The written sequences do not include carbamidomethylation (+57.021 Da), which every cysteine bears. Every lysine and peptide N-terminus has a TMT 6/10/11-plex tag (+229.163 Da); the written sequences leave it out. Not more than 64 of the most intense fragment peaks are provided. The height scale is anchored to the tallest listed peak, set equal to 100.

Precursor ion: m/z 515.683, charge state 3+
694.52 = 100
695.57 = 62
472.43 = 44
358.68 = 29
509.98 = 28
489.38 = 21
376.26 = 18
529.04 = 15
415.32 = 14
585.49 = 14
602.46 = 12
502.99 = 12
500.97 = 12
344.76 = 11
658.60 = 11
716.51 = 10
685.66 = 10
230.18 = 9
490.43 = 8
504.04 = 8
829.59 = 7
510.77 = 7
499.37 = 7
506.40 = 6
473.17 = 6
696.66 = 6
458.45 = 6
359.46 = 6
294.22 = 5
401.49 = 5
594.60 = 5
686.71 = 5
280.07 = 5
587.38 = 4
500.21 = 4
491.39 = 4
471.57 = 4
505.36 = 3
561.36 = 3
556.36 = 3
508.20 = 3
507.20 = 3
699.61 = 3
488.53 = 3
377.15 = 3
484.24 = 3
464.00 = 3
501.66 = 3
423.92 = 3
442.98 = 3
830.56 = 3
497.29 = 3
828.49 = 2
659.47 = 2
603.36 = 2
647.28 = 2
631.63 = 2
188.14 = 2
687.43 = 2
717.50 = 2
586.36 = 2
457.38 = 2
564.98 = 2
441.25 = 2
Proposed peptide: KELNILK
P(correct): 0.70
Other possibilities: anything else 0.30
Precursor neutral mass: 1544.027 Da
Peaks accounted for: y4^2+ or b2^2+ (358.68) | y1 (376.26) | y1 M+1 (377.15) | y5^2+ or b3^2+ (415.32) | b4^2+ (472.43) | y2 (489.38) | y2 M+1 (490.43) | precursor-H2O^3+ (509.98) | b5^2+ (529.04) | b6^2+ or y3-NH3 (585.49) | b1 (587.38) | y3 (602.46) | y3 M+1 (603.36) | y4 or b2 (716.51)

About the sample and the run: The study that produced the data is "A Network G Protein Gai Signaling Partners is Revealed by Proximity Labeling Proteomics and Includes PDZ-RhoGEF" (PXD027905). The sample material stems from Homo sapiens. The peptides come from proteins digested with trypsin. The instrument in this experiment was Orbitrap Fusion; ions were fragmented by CID. Fragments were measured at unit resolution, so match them within 0.5 m/z.